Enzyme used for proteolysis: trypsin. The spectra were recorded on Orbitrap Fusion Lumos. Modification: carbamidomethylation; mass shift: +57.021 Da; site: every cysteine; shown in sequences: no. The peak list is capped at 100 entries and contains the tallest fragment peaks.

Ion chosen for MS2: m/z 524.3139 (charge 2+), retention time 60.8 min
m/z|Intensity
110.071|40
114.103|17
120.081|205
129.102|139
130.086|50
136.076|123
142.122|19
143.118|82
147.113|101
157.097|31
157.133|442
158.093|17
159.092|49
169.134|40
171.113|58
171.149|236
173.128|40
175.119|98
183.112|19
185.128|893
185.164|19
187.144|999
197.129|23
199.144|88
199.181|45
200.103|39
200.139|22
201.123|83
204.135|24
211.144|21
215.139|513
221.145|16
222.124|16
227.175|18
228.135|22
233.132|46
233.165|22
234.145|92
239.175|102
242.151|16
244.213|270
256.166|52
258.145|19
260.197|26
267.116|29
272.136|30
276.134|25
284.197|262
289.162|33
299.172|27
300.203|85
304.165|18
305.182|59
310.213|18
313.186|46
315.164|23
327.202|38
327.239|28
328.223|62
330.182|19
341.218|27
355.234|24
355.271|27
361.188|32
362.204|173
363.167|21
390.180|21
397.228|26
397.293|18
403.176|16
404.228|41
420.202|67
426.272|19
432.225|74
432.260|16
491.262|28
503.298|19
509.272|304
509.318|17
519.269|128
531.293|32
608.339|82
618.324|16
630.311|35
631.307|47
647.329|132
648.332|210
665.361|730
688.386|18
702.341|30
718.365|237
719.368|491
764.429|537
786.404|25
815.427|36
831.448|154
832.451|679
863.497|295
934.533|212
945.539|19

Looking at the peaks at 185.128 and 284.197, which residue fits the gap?
The difference is 99.069, which corresponds to valine (V), residue mass 99.068.

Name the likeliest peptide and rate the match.
1) IAVVGVFGASK: almost certain

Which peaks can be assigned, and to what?
147.113  y1
234.145  y2
305.182  y3
362.204  y4
509.272  y5
608.339  y6
665.361  y7
764.429  y8
863.497  y9
934.533  y10
185.128  b2
284.197  b3
129.102  y1-H2O
130.086  y1-NH3
491.262  y5-H2O
648.332  y7-NH3
157.133  a2
143.118  int(AV-CO)
157.097  int(VG)
171.113  int(AV)
171.149  int(VV-CO)
199.144  int(VV)
256.166  int(VVG)
276.134  int(FGA)
304.165  int(GVF)
327.202  int(AVVG)
355.234  int(VVGV)
361.188  int(GVFG)
363.167  int(FGAS)
120.081  imm F
Looks chimeric with: TLLAQVMNR (2+, m/z 523.30): y1 175.119, b2 215.139, y2 289.162, b3 328.223, y3 420.202, y4 519.269, y5 647.329, y6 718.365, y7 831.448